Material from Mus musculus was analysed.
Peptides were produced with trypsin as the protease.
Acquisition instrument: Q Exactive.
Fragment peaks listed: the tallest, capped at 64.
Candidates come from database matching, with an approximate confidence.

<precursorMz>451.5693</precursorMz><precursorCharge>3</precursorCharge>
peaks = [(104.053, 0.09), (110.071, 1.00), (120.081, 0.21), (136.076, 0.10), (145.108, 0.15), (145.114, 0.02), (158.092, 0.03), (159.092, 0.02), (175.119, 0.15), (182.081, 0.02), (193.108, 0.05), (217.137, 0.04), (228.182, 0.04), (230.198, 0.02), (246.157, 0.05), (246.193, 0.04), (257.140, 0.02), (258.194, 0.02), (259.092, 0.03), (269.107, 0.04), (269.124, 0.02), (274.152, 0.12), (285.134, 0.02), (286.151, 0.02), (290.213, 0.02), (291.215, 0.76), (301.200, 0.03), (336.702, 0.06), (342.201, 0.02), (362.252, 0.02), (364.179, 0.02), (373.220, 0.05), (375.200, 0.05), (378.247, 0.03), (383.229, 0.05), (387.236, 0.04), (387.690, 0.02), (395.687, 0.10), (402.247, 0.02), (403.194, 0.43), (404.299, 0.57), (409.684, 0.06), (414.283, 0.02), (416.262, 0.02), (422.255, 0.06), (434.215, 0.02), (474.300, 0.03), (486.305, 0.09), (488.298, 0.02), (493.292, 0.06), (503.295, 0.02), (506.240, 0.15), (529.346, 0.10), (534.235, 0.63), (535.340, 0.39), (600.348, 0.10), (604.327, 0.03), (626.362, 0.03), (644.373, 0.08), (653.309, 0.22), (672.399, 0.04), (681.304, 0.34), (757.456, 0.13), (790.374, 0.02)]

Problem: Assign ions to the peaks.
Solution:
m/z 291.22: y1+
m/z 404.30: y2+
m/z 535.34: y3+
m/z 672.40: y4+
m/z 336.70: y4++
m/z 274.15: b1+
m/z 403.19: b2+
m/z 534.24: b3+
m/z 681.30: b4+
m/z 409.68: b5++
m/z 246.16: a1+
m/z 375.20: a2+
m/z 506.24: a3+
m/z 653.31: a4+
m/z 257.14: internal-FH-CO
m/z 269.11: internal-HM
m/z 285.13: internal-FH
m/z 104.05: imm M
m/z 110.07: imm H
m/z 120.08: imm F
m/z 145.11: whole tag

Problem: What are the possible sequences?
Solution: [iTRAQ4plex]-EEMFHMLK[iTRAQ4plex]
Probability: 99%

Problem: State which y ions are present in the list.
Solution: y1, y2, y3 and y4.